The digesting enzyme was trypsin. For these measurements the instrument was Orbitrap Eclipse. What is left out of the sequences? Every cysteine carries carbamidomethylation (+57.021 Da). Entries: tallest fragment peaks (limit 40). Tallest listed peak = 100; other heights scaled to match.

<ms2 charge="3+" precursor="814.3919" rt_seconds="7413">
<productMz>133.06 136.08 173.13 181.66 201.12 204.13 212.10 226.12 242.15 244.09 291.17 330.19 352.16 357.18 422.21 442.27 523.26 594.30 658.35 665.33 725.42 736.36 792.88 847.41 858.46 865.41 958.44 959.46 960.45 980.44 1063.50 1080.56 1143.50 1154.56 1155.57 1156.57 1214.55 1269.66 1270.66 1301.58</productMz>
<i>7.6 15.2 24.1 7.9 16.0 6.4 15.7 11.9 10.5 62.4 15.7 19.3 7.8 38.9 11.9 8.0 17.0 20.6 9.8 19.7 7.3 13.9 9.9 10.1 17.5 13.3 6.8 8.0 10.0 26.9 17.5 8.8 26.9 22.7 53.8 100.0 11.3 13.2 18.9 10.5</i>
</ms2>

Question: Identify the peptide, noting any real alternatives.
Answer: TVLQSTLDPNASAYDEAAATMSGK
How sure: very strong, 99%

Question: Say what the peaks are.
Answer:
136.08 → Y immonium
173.13 → a2
201.12 → b2
204.13 → y2
291.17 → y3
422.21 → y4
442.27 → b4
523.26 → y5
594.30 → y6
665.33 → y7
725.42 → b7-H2O
736.36 → y8
847.41 → y9-H2O
858.46 → b8
865.41 → y9
980.44 → y10
1143.50 → y11
1214.55 → y12
1301.58 → y13